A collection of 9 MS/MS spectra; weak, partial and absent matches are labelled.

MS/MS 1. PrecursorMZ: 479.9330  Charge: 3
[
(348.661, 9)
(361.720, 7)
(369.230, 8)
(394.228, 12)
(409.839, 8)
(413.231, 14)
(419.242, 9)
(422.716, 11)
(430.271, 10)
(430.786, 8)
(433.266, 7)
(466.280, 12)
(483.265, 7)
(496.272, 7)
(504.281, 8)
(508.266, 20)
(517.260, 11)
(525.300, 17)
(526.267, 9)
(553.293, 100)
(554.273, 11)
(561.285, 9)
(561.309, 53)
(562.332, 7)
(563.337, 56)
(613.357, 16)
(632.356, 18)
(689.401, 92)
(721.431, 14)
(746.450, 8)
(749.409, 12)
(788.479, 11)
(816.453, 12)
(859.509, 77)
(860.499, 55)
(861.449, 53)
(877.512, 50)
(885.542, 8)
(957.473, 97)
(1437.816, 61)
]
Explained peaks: no assignments
Potential peptides: no peptide assigned

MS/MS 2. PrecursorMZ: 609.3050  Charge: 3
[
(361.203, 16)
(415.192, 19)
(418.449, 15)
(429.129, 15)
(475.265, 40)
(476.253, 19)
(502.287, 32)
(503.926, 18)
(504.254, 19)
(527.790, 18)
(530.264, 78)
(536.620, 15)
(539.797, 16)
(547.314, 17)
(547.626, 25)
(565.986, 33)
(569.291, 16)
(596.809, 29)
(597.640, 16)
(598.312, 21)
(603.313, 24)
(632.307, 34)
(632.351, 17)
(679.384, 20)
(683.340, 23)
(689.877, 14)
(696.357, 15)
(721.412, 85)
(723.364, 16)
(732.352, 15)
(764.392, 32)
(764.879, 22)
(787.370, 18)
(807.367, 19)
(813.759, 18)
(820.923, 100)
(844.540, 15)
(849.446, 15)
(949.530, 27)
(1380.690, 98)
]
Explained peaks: 820.92: y13²⁺; 1380.69: y11; 721.41: y5; 530.26: b5-NH3; 475.27: y3; 764.39: y12²⁺; 596.81: y9²⁺; 949.53: y7; 603.31: prec-H2O³⁺; 361.20: y5²⁺; 849.45: y14²⁺
Potential peptides:
- QGLFTSDQDLFVDK[+57.0215]R	speculative, 25%
- QGLFTSDQDLFVD[+57.0215]KR	speculative, 10%

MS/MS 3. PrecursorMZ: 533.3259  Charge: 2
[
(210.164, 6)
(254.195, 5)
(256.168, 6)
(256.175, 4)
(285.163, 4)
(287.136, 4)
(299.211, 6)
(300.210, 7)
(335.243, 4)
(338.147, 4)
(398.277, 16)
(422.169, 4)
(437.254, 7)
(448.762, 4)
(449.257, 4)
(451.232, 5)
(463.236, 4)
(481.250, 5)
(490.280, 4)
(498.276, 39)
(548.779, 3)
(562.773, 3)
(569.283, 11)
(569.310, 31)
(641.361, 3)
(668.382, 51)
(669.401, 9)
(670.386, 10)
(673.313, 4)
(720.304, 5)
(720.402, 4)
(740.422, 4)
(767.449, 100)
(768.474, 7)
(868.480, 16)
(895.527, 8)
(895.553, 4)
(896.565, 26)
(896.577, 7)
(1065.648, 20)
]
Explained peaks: 767.45: y7; 668.38: y6; 498.28: y4; 569.31: y5; 1065.65: prec; 398.28: b3; 895.53: y8; 299.21: b2; 481.25: y4-NH3; 287.14: y2-NH3; 285.16: y5²⁺
Potential peptides:
- [+57.0215]-IKVVAPPER	good, 85%

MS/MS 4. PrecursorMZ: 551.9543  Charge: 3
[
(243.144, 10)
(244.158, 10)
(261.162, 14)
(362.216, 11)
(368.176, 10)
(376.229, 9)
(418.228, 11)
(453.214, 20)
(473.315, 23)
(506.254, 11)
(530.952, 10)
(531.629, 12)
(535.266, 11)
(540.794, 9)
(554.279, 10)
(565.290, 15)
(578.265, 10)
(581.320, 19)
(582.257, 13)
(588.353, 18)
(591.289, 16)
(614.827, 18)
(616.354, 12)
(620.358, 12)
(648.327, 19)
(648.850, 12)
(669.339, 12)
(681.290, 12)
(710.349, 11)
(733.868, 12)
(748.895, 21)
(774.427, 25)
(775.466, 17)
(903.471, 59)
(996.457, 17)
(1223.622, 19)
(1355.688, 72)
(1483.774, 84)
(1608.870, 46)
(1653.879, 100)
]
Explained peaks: 903.47: y7; 774.43: y6; 473.32: y4; 591.29: b9²⁺; 669.34: y11-H2O²⁺; 243.14: y2-H2O
Potential peptides:
- IK[+57.0215]EVSHEWDLVNK	speculative, 25%
- [+57.0215]-IKEVSHEWDLVNK	speculative, 5%
- IKEVSH[+57.0215]EWDLVNK	speculative, 5%

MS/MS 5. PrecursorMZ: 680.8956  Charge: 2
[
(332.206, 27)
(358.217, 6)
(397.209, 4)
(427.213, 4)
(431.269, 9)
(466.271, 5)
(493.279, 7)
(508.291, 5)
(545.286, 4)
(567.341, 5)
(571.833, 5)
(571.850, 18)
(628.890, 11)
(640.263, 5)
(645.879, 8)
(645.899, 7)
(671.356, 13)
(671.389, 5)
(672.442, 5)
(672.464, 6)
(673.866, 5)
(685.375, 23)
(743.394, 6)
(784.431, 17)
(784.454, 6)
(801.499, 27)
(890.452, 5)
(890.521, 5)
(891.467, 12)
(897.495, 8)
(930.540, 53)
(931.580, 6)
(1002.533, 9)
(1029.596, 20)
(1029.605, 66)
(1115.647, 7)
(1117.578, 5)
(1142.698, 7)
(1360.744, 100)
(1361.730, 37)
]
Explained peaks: 930.54: y7; 332.21: b3; 801.50: y6; 1029.60: y8; 571.85: y9²⁺; 671.36: b6-H2O; 1002.53: b8; 431.27: b4; 1142.70: y9; 784.45: y6-NH3; 672.44: y5
Potential peptides:
- AFLVEEQK[+57.0215]IVK	fair, 70%

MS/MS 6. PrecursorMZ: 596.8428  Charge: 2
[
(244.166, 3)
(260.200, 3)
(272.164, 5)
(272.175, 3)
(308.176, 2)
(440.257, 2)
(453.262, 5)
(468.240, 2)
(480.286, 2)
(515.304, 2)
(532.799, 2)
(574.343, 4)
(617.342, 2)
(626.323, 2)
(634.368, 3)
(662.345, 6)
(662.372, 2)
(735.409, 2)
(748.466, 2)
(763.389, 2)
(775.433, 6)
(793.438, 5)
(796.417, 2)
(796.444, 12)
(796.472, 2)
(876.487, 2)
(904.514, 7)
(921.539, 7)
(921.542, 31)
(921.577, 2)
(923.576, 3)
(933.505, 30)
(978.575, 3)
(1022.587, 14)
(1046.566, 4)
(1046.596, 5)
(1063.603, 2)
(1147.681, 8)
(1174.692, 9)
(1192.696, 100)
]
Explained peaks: 1192.70: prec; 933.51: b8; 1022.59: y9; 796.44: b7; 921.54: y8; 904.51: y8-NH3; 662.35: PARAEH internal; 272.16: b2; 1046.60: b9; 244.17: a2; 260.20: y2; 440.26: b4
Potential peptides:
- [+57.0215]-ITPARAEHIK	good, 90%

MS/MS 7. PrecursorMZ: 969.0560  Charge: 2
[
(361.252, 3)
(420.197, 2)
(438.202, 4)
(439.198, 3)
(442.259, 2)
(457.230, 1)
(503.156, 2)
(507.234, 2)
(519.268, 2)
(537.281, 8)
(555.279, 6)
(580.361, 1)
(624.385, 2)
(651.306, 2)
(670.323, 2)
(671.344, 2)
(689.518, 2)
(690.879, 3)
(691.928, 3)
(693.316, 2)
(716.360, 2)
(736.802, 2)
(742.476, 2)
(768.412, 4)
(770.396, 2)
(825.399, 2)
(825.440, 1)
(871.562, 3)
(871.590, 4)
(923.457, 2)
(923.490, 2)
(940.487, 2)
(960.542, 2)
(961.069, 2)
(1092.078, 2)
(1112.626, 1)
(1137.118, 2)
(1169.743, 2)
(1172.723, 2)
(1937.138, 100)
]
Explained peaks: 555.28: b6; 438.20: b5-H2O; 871.56: y8; 361.25: y3; 691.93: y13²⁺; 651.31: b7-H2O; 960.54: prec-NH3²⁺; 825.40: b9; 1169.74: y11
Potential peptides:
- VN[-17.0265]GTTVNVGIQPSKVVITK	speculative, 35%

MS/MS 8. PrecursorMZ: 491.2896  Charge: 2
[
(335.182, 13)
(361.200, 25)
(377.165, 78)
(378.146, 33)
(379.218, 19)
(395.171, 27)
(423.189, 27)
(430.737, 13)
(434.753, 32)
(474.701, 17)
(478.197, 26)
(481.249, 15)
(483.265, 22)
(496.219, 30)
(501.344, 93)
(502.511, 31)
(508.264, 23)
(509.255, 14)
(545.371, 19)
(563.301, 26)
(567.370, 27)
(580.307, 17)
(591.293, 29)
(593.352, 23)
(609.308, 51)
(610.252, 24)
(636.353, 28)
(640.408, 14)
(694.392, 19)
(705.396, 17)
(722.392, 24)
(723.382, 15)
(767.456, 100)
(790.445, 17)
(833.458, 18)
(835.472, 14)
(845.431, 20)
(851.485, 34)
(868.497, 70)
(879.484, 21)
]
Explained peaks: 767.46: y6; 501.34: y4; 868.50: y7; 609.31: b5; 851.49: y7-NH3; 434.75: y7²⁺; 496.22: TEHQ internal; 591.29: b5-H2O; 395.17: EHQ internal; 722.39: b6; 694.39: a6; 481.25: b4; 835.47: b7
Potential peptides:
- LTEHQLLK	firm, 99%

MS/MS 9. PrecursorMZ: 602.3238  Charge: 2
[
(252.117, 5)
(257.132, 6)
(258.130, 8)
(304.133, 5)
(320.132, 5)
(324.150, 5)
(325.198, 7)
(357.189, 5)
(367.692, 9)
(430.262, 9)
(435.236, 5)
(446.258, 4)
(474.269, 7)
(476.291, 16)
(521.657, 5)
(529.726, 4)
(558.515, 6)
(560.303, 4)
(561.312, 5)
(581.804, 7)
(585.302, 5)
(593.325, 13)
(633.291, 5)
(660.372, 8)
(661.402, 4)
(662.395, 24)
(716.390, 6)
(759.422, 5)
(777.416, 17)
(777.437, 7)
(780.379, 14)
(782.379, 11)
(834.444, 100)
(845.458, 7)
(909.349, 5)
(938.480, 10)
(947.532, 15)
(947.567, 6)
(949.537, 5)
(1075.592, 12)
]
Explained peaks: no assignments
Potential peptides: unknown

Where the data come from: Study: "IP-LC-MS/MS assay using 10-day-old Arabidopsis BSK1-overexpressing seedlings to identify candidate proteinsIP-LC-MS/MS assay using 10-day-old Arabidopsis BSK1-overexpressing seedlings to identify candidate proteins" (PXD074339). Source species: Arabidopsis thaliana. The study seeks proteins that interact with the kinase BSK1 in Arabidopsis. Experimental condition: material: seedlings; time: 10 days; extract: anti-GFP immunoprecipitation. Proteolysis was carried out with trypsin. Instrument = timsTOF Pro; fragmentation = CID.